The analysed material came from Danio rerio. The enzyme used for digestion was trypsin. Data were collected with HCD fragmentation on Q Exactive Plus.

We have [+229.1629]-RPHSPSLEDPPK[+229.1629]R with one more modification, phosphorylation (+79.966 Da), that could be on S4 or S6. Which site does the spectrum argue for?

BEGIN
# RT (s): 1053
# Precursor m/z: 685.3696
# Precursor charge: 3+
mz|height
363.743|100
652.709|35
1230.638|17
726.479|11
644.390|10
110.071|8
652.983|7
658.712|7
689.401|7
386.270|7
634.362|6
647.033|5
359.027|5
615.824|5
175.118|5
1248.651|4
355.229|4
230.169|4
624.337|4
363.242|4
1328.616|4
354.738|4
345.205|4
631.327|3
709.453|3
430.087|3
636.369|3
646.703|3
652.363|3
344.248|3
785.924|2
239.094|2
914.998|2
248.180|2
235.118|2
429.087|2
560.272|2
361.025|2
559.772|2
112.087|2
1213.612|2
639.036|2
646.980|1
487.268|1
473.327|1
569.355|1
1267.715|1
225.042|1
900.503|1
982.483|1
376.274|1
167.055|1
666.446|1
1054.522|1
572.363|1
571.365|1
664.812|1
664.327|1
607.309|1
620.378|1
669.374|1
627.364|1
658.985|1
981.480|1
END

The modified site is S4, giving [+229.1629]-RPHS[+79.9663]PSLEDPPK[+229.1629]R. The assignment to S4 agrees with y9(2+) at 634.362 and y9 at 1267.715, while the assignment to S6 does not.

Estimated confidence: confident
Peak annotations: y1 175.118, y4 726.479, y4(2+) 363.743, y9 1267.715, y9(2+) 634.362, b1 386.270, b3 620.378, b9 1328.616, b9(2+) 664.812, y4-NH3 709.453, y4-NH3(2+) 355.229, y12-H3PO4(2+) 785.924, b4-H3PO4 689.401, b4-H3PO4(2+) 345.205, b9-H3PO4 1230.638, b9-H3PO4(2+) 615.824, precursor-H3PO4(3+) 652.709, internal-PH 235.118, imm. H 110.071, imm. R-NH3 112.087, cleaved tag 230.169